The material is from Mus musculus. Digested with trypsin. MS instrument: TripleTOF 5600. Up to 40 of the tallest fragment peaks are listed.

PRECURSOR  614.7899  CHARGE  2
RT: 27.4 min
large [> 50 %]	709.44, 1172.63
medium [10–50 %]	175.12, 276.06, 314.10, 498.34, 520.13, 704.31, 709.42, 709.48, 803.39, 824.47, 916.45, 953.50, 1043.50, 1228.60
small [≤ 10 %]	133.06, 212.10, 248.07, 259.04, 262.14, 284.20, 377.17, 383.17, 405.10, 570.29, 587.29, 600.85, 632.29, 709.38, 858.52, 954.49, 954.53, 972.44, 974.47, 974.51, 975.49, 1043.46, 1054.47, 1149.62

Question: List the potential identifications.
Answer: DC[+57.0215]EDPNPLIR
Match probability: 0.99

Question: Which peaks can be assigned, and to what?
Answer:
175.12,y1
498.34,y4
709.44,y6
824.47,y7
953.50,y8
276.06,b2
405.10,b3
520.13,b4
1054.47,b9
248.07,a2
212.10,int(PN)

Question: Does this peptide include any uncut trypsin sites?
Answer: No site was missed.

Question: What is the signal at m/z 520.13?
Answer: Peak at m/z 520.13, assigned b4: the first 4 residues (DCED), charge 1+.

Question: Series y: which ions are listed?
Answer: y1, y4, y6, y7 and y8.